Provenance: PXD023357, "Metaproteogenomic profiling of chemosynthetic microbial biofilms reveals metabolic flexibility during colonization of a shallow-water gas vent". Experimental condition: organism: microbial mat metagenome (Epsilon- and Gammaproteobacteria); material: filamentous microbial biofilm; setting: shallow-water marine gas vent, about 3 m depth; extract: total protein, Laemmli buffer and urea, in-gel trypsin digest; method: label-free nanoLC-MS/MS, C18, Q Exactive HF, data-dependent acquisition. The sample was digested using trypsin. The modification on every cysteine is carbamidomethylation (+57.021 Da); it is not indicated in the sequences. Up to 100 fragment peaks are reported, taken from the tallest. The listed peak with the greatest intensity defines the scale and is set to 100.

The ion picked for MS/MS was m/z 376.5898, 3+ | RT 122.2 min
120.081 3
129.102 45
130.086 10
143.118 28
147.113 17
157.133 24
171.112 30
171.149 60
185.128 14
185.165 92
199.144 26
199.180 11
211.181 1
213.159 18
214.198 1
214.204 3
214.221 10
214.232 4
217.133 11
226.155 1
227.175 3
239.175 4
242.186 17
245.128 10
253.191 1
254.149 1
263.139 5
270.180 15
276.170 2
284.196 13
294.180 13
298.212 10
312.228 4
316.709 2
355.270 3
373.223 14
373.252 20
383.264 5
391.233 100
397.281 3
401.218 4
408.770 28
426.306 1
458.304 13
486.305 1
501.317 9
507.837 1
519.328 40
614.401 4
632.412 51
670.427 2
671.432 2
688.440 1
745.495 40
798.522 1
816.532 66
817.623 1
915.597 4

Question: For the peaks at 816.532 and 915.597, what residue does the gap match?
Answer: The spacing of 99.065 matches valine (V), whose residue mass is 99.068.

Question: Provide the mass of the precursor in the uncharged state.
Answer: Applying (m/z − 1.00728) × 3 yields 1126.748 Da.

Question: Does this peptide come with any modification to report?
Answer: No, there is none to report.

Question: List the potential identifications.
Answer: LVVAIIKPFK (prob. 99%)

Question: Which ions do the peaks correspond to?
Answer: y1 (147.11) | y2 (294.18) | y3 (391.23) | y4 (519.33) | y5 (632.41) | y5 2+ (316.71) | y6 (745.50) | y6 2+ (373.25) | y7 (816.53) | y7 2+ (408.77) | y8 (915.60) | y8 2+ (458.30) | y9 2+ (507.84) | b2 (213.16) | b3 (312.23) | b4 (383.26) | y1-H2O (129.10) | y1-NH3 (130.09) | y2-H2O (276.17) | y3-H2O (373.22) | y4-H2O (501.32) | a2 (185.17) | a4 (355.27) | int VA-CO (143.12) | int AI-CO (157.13) | int VA (171.11) | int VV-CO (171.15) | int AI (185.13) | int VV (199.14) | int II-CO (199.18) | int PF-CO (217.13) | int KP (226.16) | int II (227.18) | int IK (242.19) | int PF (245.13) | int VVA (270.18) | int VAI (284.20) | int AII (298.21) | int VAII (397.28) | int AIIK (426.31) | int IKPF (486.31) | imm. F (120.08)

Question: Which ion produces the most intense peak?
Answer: m/z 391.233 represents y3, namely the last 3 residues (PFK), charge 1+.

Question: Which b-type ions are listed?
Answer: b2, b3 and b4.